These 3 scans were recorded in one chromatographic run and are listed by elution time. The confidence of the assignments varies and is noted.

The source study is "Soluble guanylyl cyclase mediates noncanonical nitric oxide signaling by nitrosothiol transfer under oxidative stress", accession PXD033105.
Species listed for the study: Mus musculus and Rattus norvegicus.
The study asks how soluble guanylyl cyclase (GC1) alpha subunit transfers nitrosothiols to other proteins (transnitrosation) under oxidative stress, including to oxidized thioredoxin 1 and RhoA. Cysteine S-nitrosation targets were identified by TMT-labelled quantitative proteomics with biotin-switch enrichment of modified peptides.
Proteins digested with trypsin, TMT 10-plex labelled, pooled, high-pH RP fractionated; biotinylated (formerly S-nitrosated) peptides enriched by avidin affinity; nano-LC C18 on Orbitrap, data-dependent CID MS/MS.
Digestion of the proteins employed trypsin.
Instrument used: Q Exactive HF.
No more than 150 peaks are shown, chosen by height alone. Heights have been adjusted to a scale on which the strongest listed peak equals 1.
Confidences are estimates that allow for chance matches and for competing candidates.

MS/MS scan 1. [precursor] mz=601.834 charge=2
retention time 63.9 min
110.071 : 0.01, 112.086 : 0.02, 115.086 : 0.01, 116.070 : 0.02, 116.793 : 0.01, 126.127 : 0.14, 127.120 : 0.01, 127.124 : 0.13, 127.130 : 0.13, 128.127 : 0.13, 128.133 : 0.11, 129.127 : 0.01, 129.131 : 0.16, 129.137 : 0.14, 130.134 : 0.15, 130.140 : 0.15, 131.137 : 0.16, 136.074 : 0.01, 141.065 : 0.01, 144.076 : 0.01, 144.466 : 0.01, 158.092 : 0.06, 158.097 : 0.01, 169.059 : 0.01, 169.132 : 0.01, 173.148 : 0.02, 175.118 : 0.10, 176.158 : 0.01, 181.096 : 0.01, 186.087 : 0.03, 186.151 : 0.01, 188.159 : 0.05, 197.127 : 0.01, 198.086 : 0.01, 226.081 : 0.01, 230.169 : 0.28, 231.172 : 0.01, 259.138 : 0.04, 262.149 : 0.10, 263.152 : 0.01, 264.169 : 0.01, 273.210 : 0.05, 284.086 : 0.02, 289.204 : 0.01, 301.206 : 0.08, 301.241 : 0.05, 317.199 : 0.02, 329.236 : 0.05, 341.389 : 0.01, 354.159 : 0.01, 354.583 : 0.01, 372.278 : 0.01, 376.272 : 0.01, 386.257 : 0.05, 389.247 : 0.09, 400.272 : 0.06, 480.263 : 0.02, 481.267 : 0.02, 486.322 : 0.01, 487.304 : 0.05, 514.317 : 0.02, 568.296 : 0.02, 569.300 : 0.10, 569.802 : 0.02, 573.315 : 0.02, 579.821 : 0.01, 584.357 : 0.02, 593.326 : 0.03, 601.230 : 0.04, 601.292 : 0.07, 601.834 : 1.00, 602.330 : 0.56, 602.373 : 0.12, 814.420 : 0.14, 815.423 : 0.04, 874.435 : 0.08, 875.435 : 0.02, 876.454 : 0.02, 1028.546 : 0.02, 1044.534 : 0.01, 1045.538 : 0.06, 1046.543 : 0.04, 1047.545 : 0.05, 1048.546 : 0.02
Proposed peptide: (+229.16)-VGQGQDITR
Reliability: uncertain
Matched peaks: 112.086 (imm. R-NH3), 126.127 (reporter), 127.120 (reporter), 127.124 (reporter), 127.130 (reporter), 128.127 (reporter), 128.133 (reporter), 129.127 (reporter), 129.131 (reporter), 129.137 (reporter), 130.134 (reporter), 130.140 (reporter), 131.137 (reporter), 158.092 (y1-NH3), 175.118 (y1), 230.169 (whole tag), 231.172 (whole tag 13C), 259.138 (y2-NH3), 301.241 (a1), 329.236 (b1), 386.257 (b2), 389.247 (y3), 486.322 (a3), 514.317 (b3), 593.326 (precursor-NH3++), 601.834 (precursor++), 814.420 (b6), 815.423 (b6 13C), 874.435 (y8), 875.435 (y8 13C), 1028.546 (b8)

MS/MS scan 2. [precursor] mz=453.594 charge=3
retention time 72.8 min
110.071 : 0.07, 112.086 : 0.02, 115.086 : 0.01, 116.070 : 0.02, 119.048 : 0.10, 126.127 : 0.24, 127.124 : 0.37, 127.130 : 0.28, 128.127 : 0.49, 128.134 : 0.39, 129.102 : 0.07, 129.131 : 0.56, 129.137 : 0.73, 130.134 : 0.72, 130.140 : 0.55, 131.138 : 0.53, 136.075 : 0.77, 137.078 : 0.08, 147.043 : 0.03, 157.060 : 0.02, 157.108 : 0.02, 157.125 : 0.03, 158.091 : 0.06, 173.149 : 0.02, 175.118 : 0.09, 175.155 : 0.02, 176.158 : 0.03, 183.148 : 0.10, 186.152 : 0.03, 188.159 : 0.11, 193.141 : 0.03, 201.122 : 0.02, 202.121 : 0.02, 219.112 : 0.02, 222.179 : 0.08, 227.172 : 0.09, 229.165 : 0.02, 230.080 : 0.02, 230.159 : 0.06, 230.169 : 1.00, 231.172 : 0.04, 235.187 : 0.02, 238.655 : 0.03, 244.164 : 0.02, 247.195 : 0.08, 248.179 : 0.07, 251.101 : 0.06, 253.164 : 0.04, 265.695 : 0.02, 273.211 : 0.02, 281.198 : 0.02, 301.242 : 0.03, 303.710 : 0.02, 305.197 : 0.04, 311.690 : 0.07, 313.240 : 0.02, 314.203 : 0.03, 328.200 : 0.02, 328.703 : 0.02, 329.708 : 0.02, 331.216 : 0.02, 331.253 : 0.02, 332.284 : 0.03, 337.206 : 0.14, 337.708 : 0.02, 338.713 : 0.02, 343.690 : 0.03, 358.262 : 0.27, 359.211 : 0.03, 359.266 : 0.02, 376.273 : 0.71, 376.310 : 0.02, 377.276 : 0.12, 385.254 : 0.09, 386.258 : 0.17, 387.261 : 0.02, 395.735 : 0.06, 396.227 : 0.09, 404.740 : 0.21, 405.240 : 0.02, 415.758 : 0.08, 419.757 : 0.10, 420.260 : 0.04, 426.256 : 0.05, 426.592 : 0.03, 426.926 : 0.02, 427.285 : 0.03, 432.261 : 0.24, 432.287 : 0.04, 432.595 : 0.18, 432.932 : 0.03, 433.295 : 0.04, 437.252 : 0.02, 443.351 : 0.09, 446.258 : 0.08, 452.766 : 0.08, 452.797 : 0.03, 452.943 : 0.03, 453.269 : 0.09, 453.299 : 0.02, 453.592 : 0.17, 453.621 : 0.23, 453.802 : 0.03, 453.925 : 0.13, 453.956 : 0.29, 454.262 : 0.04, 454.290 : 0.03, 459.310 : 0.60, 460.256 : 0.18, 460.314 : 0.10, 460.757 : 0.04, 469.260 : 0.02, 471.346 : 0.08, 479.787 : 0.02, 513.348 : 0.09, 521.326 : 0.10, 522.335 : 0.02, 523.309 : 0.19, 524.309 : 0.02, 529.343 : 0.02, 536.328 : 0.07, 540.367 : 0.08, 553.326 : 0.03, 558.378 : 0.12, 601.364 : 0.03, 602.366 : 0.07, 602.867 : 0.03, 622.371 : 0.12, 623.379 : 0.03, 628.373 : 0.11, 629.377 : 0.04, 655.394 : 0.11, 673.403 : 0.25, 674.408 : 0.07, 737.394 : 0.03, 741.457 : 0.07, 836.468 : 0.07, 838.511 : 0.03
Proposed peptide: unknown

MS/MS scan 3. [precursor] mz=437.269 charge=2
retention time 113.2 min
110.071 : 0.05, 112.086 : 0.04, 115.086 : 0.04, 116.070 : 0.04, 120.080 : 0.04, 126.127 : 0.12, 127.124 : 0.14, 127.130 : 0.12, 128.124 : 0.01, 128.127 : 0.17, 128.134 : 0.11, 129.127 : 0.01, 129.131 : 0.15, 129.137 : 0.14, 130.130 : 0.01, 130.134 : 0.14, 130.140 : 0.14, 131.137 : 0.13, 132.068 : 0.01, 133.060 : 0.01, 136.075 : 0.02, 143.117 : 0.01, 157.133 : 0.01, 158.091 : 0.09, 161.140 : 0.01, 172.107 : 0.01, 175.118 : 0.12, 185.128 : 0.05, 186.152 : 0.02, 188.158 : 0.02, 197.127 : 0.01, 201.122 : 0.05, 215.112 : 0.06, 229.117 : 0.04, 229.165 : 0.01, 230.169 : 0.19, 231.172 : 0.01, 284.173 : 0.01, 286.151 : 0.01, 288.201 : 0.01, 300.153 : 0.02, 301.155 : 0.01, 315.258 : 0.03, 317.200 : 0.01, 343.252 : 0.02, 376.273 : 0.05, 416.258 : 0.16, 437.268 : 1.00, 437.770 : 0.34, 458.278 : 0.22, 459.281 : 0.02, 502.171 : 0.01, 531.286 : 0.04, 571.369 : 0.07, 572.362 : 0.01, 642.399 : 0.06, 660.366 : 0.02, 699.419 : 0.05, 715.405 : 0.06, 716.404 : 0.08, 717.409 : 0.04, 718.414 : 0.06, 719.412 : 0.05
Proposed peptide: not identified